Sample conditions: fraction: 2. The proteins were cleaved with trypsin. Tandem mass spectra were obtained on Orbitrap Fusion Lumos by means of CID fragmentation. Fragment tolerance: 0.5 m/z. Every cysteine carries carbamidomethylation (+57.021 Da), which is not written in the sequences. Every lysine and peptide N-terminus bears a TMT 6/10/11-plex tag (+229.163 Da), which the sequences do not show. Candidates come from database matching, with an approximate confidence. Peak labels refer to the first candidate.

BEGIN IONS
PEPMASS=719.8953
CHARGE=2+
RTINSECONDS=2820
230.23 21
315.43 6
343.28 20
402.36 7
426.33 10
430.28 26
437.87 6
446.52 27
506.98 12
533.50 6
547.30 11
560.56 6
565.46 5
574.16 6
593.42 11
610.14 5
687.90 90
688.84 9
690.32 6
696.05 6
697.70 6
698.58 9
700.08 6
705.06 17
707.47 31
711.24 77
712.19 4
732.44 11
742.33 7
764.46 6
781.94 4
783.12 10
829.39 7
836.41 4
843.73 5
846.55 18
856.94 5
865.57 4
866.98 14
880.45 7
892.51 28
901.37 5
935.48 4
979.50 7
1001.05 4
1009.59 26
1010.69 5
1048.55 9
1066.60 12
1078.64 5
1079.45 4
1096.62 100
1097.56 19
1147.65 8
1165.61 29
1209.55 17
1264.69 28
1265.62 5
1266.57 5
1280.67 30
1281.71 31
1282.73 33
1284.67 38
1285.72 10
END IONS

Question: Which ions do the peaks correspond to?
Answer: {"y10": 1096.62, "precursor-18^2+": 711.24, "b4": 707.47, "b9": 1165.61, "b6": 892.51, "b10": 1264.69, "y9": 1009.59, "b2": 430.28, "b1": 343.28, "y10 iso1": 1097.56, "y8": 846.55, "b8": 1066.60, "y7": 732.44, "y5": 547.30, "b3": 593.42, "b8-18": 1048.55, "b9-18": 1147.65, "y8-17": 829.39, "b7": 979.50, "a2": 402.36, "b4-17": 690.32, "a1": 315.43, "b5": 764.46, "y10-18": 1078.64, "a3": 565.46, "y9 iso1": 1010.69, "b10 iso1": 1265.62}

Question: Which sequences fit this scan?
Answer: LSYNGQSSVVR
ID confidence: very strong

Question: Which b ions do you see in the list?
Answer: b1, b2, b3, b4, b5, b6, b7, b8, b9 and b10.

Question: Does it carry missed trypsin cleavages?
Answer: None.